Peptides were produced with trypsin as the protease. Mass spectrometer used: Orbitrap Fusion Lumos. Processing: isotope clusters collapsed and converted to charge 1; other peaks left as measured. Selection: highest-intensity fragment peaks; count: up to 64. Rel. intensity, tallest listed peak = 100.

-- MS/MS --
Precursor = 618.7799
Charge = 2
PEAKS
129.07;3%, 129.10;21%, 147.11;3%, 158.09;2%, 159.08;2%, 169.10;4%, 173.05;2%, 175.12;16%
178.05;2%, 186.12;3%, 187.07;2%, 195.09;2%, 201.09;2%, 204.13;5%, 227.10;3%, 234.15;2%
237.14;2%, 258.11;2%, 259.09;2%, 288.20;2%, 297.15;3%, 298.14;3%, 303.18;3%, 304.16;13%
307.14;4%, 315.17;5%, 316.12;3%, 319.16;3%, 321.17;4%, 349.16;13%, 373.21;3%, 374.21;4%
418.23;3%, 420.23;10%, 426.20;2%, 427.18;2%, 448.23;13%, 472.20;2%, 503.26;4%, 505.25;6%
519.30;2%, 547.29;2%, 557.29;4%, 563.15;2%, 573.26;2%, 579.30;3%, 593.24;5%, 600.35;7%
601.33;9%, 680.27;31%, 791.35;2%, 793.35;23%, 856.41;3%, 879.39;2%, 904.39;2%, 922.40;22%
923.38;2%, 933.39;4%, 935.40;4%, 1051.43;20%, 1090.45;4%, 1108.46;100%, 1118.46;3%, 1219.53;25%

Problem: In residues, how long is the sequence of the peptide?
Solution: A total of 10 residues.

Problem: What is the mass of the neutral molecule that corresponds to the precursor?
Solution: Using (m/z − 1.00728) × 2, the mass is 1235.545 Da.

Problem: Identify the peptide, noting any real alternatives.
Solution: KGEELSC(+57.02)EER
Certainty: 99%

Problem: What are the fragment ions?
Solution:
158.09	y_1-NH3
159.08	GE-CO internal
169.10	b_2-NH3
175.12	y_1
186.12	b_2
187.07	GE internal
259.09	EE internal
297.15	b_3-H2O
298.14	b_3-NH3
304.16	y_2
315.17	b_3
316.12	GEE internal
426.20	b_4-H2O
427.18	b_4-NH3
557.29	b_5
593.24	y_4
680.27	y_5
793.35	y_6
904.39	y_7-H2O
922.40	y_7
933.39	b_8
1051.43	y_8
1090.45	y_9-H2O
1108.46	y_9

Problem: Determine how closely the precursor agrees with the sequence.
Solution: Theoretical m/z = 618.7799, thus error = 0.0 ppm.

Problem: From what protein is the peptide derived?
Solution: 14-3-3 protein sigma (Sfn, O70456), residues 32 to 41.